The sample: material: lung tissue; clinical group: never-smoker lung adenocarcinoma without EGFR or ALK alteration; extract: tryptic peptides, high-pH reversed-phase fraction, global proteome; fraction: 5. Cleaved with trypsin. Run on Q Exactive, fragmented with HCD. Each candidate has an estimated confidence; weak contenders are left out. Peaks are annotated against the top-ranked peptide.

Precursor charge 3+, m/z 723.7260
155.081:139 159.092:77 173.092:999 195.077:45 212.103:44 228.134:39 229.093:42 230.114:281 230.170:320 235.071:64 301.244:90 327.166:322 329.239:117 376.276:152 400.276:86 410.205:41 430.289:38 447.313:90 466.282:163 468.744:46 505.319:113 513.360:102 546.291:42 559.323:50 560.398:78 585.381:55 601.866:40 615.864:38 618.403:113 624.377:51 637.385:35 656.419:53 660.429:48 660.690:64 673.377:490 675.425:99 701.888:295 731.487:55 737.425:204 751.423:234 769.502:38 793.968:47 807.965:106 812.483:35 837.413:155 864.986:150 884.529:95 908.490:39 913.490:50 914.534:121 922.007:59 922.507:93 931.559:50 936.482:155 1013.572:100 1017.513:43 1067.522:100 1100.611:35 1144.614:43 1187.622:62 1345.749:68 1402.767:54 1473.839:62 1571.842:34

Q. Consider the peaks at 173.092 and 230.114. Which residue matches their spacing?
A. Delta = 57.022; match: glycine (G) (residue mass 57.021).

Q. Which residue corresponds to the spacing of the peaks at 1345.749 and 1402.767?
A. The spacing comes out at 57.018. That corresponds to glycine (G), residue mass 57.021.

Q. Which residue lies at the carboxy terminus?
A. Glycine, G.

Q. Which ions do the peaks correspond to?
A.
y2	173.092
y3	230.114
y4	327.166
b1	329.239
b2	400.276
b3	513.360
b4	660.429
b6	931.559
b6^2+	466.282
b7^2+	559.323
b8^2+	615.864
b9	1345.749
b9^2+	673.377
b10	1402.767
b10^2+	701.888
b11^2+	751.423
b12^2+	807.965
b13^2+	864.986
b14^2+	922.007
y2-H2O	155.081
y3-H2O	212.103
b6-NH3	914.534
b7-NH3	1100.611
b14-NH3^2+	913.490
a1	301.244
int LN	228.134
int NN	229.093
W immonium	159.092
whole tag	230.170
b14^2+ iso1	922.507

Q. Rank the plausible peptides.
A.
- [+229.1629]-VALFRDWIDGVLNNPGPG (99%)